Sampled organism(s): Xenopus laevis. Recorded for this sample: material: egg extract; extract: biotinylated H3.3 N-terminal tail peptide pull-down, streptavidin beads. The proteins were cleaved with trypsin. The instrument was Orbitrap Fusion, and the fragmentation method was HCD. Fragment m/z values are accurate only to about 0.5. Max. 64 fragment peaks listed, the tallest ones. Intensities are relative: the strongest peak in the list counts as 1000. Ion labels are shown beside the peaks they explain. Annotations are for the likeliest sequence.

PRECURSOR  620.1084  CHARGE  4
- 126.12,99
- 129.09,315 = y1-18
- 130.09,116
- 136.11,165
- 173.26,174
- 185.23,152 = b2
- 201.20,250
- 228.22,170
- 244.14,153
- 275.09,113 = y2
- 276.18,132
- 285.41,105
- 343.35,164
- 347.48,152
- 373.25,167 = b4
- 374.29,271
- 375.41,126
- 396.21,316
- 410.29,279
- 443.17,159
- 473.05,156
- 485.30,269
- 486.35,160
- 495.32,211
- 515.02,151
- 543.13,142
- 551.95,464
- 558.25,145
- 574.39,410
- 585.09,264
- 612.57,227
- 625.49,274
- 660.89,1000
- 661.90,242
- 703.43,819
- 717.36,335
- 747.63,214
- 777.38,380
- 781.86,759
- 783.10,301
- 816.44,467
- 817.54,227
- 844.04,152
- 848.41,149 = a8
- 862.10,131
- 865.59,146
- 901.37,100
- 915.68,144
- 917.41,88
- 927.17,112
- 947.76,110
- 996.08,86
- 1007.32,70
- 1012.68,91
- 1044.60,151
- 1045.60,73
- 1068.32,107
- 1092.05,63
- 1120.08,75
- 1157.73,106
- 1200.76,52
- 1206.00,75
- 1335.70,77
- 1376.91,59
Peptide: LASTLNFEVKSVPPVQALPNPKK
Match confidence: 0.90
Not ruled out: none
Mods: none | Chemical formula: C114H189N29O32 | Calculated mass: 2476.4053 Da | Intensity explained: 7% | Protein: Intermediate filament protein ON3 (krt8.2.L, A0A1L8EVH5) | Protein's organism: Xenopus laevis | Measured neutral mass: 2476.404 Da